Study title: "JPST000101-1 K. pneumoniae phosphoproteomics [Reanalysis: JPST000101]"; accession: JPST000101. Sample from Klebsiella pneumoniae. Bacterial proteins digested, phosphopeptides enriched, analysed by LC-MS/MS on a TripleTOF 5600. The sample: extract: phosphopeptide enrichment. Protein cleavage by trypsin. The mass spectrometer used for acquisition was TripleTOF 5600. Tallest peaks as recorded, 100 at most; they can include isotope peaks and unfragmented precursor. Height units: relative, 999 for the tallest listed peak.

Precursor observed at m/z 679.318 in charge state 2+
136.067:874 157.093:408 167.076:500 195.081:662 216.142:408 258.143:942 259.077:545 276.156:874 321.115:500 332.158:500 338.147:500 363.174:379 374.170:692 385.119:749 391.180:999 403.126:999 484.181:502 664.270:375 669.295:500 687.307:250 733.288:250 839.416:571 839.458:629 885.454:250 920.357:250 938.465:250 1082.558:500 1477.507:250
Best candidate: QM[Oxidation]SGVYSVVDEK - 90%
Modifications: oxidation on M2 | Formula: C57H92N14O22S | Order not fixed by the main ion series: Q1-G4, Y6-V9, E11-K12
Peak assignments:
mz,ion
391.18,y3+
403.13,b4-NH3+
258.14,y2-H2O+
276.16,y2+
839.42,y7+
259.08,b2-NH3+
664.27,b6-H2O+
938.47,y8+